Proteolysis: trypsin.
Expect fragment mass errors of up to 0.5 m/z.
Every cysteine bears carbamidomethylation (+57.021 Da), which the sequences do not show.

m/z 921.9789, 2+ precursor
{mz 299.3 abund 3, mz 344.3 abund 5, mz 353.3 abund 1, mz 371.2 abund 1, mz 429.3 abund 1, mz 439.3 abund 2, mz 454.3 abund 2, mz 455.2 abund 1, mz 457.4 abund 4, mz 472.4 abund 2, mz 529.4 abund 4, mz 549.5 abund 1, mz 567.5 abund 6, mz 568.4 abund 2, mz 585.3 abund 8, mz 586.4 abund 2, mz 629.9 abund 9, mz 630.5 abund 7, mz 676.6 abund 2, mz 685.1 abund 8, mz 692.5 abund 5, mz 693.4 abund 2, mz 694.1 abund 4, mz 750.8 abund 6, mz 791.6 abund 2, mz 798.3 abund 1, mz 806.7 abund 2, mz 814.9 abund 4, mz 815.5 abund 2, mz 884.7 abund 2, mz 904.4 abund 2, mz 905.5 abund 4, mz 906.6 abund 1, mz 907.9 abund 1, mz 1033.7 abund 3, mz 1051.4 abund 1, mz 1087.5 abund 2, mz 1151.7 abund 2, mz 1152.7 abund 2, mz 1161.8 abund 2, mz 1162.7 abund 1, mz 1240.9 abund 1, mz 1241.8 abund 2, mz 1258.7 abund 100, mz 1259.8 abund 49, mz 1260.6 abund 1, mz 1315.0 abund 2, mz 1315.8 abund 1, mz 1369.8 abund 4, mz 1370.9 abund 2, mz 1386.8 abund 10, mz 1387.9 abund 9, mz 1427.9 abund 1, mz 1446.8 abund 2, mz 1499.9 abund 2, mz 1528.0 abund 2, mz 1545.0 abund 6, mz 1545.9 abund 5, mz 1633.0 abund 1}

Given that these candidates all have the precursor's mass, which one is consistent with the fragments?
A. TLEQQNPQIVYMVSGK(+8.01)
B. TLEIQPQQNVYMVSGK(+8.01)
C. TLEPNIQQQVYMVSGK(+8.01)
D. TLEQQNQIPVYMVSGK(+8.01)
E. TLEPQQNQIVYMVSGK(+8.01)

The peptide is TLEIQPQQNVYMVSGK(+8.01) (B).

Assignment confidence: 99%
Fragment ions:
299.3,y3
529.4,y5
692.5,y6
791.6,y7
905.5,y8
1033.7,y9
1258.7,y11
629.9,y11^2+
1386.8,y12
694.1,y12^2+
750.8,y13^2+
814.9,y14^2+
344.3,b3
457.4,b4
585.3,b5
1151.7,b10
1315.0,b11
1545.0,b13
1241.8,y11-NH3
1369.8,y12-NH3
685.1,y12-H2O^2+
567.5,b5-H2O
1528.0,b13-NH3
586.4,b5 isotope
693.4,y6 isotope
906.6,y8 isotope
1259.8,y11 isotope
1315.8,b11 isotope
1370.9,y12-NH3 isotope
1387.9,y12 isotope
1545.9,b13 isotope